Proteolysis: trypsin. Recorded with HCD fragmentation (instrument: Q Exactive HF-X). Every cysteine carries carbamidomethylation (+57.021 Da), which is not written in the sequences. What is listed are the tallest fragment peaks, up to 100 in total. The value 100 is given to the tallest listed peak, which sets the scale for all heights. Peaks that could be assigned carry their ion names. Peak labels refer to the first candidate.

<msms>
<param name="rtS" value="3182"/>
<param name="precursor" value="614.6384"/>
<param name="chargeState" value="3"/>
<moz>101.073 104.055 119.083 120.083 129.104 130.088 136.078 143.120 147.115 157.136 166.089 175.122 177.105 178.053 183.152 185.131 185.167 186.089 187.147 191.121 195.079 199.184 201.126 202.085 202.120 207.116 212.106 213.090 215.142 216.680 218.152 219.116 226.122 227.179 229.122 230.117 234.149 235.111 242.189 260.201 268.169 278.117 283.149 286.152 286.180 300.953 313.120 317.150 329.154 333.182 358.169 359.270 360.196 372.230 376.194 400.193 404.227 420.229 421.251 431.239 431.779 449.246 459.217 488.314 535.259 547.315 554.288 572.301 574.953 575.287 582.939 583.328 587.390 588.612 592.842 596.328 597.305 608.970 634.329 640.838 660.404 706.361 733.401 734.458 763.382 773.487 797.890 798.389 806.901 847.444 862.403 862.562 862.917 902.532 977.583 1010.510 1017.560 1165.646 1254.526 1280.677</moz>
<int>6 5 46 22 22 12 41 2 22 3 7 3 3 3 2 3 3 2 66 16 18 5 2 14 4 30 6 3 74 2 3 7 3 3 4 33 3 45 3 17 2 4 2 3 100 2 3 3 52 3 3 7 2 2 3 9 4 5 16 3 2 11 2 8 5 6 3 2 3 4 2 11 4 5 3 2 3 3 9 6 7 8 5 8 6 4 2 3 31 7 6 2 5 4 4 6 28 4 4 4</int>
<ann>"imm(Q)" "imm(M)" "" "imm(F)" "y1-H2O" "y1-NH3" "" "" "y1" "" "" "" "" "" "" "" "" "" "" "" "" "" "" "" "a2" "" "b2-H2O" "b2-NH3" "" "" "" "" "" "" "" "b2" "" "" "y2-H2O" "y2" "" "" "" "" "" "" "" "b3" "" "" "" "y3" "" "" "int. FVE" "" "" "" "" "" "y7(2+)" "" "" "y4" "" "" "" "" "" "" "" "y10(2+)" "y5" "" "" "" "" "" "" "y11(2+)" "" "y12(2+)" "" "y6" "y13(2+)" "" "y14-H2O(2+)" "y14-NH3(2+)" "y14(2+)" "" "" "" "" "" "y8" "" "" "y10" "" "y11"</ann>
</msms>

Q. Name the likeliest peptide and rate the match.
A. TQSNMDGMDKFVEVLK (0.99)
Apparently also in the isolation window: AFYNVVDWSK/2 at m/z 614.81, with 219.12: b2, 234.15: y2, 420.23: y3, 535.26: y4, 634.33: y5, 733.40: y6, 847.44: y7, 1010.51: y8